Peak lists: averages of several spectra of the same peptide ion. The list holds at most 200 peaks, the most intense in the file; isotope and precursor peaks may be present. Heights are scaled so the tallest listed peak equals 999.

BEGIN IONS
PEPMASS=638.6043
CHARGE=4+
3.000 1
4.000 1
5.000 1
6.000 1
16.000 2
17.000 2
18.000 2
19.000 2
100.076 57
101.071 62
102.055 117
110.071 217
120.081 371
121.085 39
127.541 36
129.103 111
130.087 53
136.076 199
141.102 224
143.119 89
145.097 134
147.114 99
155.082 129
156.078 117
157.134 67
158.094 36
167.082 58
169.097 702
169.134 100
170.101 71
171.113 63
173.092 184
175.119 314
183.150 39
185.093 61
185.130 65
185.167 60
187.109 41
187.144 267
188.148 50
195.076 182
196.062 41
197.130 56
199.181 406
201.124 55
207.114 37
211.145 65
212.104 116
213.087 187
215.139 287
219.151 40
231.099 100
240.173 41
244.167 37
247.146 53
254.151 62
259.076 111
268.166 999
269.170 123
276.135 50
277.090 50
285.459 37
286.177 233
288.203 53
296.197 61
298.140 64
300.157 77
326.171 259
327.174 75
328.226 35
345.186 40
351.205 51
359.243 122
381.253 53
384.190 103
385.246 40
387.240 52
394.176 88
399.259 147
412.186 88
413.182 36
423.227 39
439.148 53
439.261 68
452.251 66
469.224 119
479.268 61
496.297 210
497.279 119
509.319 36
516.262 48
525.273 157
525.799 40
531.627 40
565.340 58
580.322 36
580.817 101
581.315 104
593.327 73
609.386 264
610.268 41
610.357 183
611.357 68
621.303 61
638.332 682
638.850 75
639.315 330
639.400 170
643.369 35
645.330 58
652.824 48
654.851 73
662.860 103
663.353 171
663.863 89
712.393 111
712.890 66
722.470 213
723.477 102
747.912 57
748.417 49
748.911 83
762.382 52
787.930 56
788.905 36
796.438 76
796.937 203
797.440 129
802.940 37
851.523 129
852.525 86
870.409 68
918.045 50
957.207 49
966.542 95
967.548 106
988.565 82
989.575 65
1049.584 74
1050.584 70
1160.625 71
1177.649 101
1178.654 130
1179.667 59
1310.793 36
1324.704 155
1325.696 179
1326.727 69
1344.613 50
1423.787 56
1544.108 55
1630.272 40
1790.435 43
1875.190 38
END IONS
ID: ATLLIETLPAVFQM[+57.0215]DEILHALR (95%)
Modified residues: carbamidomethylation on M14
Formula: C116H191N29O33S
Calculated mass: 2550.3880 Da
Intensity explained: 29%
Bond coverage: 11 of 21
Taxon: Escherichia coli
Order not fixed by the main ion series: A1-T2, I5-M14
Ion assignments:
- imm(Q), 101.071
- imm(E), 102.055
- imm(H), 110.071
- imm(F), 120.081
- imm(F) isotope, 121.085
- a2, 145.097
- b2-H2O, 155.082
- y1-NH3, 158.094
- b2, 173.092
- y1, 175.119
- b3-H2O, 268.166
- b3-H2O isotope, 269.170
- b3, 286.177
- y2, 288.203
- internal TLL, 328.226
- y3, 359.243
- b4-H2O, 381.253
- b4, 399.259
- y4-NH3, 479.268
- y4, 496.297
- y5, 609.386
- y6, 722.470
- y6 isotope, 723.477
- y7, 851.523
- y7 isotope, 852.525
- y8, 966.542
- y8 isotope, 967.548

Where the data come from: Taxon: Escherichia coli. The fragments were produced by HCD.